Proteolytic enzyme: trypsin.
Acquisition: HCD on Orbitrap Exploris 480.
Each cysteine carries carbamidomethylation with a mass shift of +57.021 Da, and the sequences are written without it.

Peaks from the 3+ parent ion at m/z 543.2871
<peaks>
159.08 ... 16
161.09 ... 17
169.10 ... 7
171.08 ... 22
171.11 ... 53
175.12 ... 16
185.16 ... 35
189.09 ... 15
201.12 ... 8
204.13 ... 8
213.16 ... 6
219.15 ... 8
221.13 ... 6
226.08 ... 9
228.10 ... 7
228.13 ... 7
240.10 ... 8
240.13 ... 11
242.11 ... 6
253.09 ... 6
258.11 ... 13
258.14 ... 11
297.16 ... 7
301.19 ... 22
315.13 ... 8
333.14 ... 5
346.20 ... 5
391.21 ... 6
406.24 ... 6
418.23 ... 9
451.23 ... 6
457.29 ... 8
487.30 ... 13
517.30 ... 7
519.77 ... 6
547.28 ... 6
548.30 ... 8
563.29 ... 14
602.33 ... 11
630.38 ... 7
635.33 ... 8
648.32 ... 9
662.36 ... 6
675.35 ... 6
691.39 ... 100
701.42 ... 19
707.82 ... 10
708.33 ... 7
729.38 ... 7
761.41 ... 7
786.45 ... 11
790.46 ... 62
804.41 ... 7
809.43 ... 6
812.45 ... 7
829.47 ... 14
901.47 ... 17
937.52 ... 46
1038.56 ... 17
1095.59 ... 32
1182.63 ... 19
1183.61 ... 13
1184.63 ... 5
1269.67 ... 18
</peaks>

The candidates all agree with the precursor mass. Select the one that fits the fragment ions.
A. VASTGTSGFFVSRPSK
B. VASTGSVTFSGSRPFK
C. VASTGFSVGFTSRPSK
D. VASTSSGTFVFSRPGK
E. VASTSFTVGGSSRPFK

Answer: D
b and y ions matched to peaks: 6 for A, 8 for B, 7 for C, 15 for D and 7 for E.

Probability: 99%
Fragment assignments: 161.09 internal ST-CO | 171.08 internal ST-H2O | 171.11 b2 | 189.09 internal ST | 204.13 y2 | 240.13 b3-H2O | 258.14 b3 | 301.19 y3 | 333.14 internal TSSG | 346.20 y6(2+) | 391.21 internal FSR | 457.29 y4 | 548.30 y10(2+) | 635.33 y12(2+) | 691.39 y6 | 729.38 y14(2+) | 790.46 y7 | 937.52 y8 | 1095.59 y10 | 1182.63 y11 | 1269.67 y12
Looks chimeric with: ASVQALVAAEK, charge 2, m/z 543.81; its peaks: 159.08 b2 | 418.23 y4 | 517.30 y5 | 630.38 y6 | 701.42 y7 | 829.47 y8